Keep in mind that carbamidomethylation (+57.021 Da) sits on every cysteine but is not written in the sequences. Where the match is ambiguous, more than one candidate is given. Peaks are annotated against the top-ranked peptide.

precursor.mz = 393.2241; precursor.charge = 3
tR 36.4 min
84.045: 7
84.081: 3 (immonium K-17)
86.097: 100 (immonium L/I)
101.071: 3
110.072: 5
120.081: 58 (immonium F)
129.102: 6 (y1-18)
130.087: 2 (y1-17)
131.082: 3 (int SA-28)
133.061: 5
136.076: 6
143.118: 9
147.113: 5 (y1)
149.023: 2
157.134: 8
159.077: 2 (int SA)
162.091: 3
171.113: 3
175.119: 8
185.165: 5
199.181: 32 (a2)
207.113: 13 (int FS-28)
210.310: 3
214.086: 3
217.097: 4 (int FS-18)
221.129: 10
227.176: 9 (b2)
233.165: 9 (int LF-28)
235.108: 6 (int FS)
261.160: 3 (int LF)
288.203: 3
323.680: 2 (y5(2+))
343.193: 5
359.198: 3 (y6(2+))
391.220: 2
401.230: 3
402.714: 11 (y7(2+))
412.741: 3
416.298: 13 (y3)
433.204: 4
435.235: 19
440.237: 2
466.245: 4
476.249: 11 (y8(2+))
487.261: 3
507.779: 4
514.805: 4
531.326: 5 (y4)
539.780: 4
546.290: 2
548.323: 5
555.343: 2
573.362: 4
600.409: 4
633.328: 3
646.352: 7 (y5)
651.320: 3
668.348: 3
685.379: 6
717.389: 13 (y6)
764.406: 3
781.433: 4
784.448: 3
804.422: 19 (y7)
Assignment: LLFSADDIRK (confidence 99%)
Modified residues: none
Chemical formula: C53H88N14O16
Calculated monoisotopic mass: 1176.6503 Da
Matched intensity: 66%
Bond coverage: 7 of 9
Taxon: Cupriavidus necator
Neutral mass: 1176.650 Da
Another precursor seems to contribute: TFM(+15.99)VHIPYR [z=3] - y1 175.119, y3 435.235, y4 548.323, y5 685.379, y6 784.448

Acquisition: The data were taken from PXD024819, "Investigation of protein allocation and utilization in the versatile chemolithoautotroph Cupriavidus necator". The analysed material came from Cupriavidus necator H16. Sample details: strain: H16 (DSM 428); genome: GCA_000009285.2; material: whole cells; setting: chemostat steady state; medium: minimal medium, ammonium limitation (fructose carbon source); dilution rate: 0.25 per hour. Proteolysis: trypsin. Tandem mass spectra were obtained on Q Exactive HF by means of HCD fragmentation.